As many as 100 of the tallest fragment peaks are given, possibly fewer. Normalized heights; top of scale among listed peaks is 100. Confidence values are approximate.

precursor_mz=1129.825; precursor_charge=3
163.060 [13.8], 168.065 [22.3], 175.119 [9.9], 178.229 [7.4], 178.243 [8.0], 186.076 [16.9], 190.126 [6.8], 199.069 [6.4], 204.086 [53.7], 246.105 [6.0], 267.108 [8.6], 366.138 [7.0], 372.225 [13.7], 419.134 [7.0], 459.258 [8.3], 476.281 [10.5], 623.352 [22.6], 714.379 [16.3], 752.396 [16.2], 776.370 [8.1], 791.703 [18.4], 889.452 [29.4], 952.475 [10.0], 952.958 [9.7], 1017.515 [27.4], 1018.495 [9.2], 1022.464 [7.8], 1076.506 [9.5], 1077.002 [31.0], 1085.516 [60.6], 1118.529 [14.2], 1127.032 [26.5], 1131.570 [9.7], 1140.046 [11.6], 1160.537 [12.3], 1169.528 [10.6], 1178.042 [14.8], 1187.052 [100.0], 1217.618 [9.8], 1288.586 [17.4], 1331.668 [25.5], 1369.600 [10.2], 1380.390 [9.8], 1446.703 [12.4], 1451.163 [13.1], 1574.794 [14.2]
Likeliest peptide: HEN(+1216.42)NTKDNSIQHEFSLTR at M+1
Reliability: 90%
Other possibilities: none in contention
Explained intensity: 65%
Bonds covered: 11 of 17
From protein: Thy-1 membrane glycoprotein (Thy1, P01831)
Position in protein: 40-57
Organism: Mus musculus
Precursor neutral mass: 3386.453 Da (M+1 peak)
Order taken from the database: H1-E2, N3-T5, S9-I10, S15-T17
Identified fragments:
  168.065 ox HexNAc-2H2O
  175.119 y1
  186.076 ox HexNAc-H2O
  204.086 ox HexNAc
  267.108 b2
  366.138 ox HexHexNAc
  372.225 y3-NH3
  459.258 y4-NH3
  476.281 y4
  623.352 y5
  752.396 y6
  791.703 Y1+++
  889.452 y7
  952.475 y16++
  1017.515 y8
  1085.516 Y0++
  1187.052 Y1++
  1217.618 y10
  1288.586 Y2++
  1331.668 y11
  1446.703 y12
  1574.794 y13

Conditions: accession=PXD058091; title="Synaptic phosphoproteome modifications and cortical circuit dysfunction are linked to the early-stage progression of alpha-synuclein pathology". Sample species: Mus musculus. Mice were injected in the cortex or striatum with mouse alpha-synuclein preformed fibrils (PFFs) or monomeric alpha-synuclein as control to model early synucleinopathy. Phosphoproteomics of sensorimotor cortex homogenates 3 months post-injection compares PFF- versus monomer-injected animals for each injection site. Experimental condition: strain: C57; material: sensorimotor cortex homogenate; treatment: alpha-synuclein preformed fibrils; time: 3 months post-injection; extract: phosphopeptide enrichment (PolyMAC). The proteins were cleaved with trypsin. Acquisition details: instrument Orbitrap Fusion Lumos, fragmentation HCD.